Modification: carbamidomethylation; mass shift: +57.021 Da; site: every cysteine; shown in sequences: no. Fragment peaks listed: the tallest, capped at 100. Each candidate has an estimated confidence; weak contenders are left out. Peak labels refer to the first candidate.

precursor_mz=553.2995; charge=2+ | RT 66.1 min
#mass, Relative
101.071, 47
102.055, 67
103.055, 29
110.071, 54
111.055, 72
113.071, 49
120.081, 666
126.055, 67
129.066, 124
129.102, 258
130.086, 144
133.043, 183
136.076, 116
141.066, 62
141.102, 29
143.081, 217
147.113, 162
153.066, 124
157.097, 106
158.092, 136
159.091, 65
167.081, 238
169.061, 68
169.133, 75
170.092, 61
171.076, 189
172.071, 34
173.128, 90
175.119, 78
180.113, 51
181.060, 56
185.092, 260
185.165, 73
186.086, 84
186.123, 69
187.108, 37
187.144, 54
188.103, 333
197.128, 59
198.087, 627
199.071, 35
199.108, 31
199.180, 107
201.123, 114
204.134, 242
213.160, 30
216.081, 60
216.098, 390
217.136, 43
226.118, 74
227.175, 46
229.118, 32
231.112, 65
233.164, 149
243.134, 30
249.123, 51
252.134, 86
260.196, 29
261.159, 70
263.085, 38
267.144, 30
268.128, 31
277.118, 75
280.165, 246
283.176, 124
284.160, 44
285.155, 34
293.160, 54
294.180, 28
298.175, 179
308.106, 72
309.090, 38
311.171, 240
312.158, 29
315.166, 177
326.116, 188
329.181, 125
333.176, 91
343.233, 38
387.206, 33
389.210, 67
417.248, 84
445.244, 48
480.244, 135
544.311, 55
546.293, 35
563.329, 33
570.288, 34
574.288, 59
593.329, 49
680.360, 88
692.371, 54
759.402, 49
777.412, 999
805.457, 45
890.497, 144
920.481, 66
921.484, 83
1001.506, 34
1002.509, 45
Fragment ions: 147.113 y1, 204.134 y2, 333.176 y3, 480.244 y4, 593.329 y5, 680.360 y6, 777.412 y7, 389.210 y7 2+, 890.497 y8, 216.098 b2, 329.181 b3, 129.102 y1-H2O, 130.086 y1-NH3, 186.123 y2-H2O, 187.108 y2-NH3, 315.166 y3-H2O, 759.402 y7-H2O, 198.087 b2-H2O, 199.071 b2-NH3, 311.171 b3-H2O, 312.158 b3-NH3, 188.103 a2, 157.097 internal PS-CO, 167.081 internal PS-H2O, 173.128 internal SL-CO, 185.092 internal PS, 201.123 internal SL, 233.164 internal LF-CO, 249.123 internal FE-CO, 261.159 internal LF, 277.118 internal FE, 280.165 internal IPS-H2O, 298.175 internal IPS, 445.244 internal PSLF, 574.288 internal PSLFE, 102.055 immonium E, 120.081 immonium F
Proposed peptides:
#1 NTIPSLFEGK [confident]
Modified residues: none; Calculated mass: 1104.5815 Da; Intensity explained: 62%; Cleavages seen: 8 of 9; Precursor neutral mass: 1104.584 Da

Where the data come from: Source species: Brugia malayi. The sample: material: microfilariae; time: microfilariae; treatment: PNGase F deglycosylation in 18O water; extract: total tryptic peptides (no enrichment). Cleavage enzyme: trypsin. Instrument: Q Exactive; fragmentation: HCD.